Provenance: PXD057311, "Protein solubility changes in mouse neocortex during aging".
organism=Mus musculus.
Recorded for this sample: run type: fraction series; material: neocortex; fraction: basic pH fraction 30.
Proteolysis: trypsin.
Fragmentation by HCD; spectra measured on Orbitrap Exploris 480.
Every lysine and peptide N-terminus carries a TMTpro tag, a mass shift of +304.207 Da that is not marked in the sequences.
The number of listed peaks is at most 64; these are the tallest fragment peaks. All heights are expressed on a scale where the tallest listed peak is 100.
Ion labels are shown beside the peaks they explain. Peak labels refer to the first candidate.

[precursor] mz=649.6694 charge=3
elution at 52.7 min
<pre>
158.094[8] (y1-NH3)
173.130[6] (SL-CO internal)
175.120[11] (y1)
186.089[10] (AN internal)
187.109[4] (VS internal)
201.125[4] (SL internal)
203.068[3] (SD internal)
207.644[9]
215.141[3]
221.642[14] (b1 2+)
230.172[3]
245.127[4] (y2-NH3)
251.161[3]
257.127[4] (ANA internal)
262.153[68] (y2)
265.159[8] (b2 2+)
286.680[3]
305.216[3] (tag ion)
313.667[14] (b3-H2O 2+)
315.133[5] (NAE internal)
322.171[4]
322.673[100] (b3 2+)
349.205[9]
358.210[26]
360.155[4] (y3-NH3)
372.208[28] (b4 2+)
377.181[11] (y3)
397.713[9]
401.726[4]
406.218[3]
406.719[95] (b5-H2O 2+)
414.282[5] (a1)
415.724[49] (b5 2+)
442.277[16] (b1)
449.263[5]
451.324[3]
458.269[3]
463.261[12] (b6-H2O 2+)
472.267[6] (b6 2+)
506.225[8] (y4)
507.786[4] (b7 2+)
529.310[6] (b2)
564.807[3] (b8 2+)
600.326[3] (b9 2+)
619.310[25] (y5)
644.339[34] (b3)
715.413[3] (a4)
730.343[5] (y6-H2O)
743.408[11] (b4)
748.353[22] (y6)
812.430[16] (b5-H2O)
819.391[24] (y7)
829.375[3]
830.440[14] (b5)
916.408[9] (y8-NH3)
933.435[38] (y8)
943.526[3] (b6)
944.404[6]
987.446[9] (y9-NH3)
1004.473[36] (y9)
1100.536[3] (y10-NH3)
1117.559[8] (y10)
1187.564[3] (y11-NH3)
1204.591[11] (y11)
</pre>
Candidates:
  HSDVSLANAELEDSR: 99%
Modifications: only the fixed ones
Mass error: +10.2 ppm
Share of listed intensity explained: 89%
Backbone bonds with an ion: 14 of 14
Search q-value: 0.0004
Protein match: Regulating synaptic membrane exocytosis protein 2 (Rims2, Q9EQZ7)
Organism: Mus musculus
Neutral mass: 1945.986 Da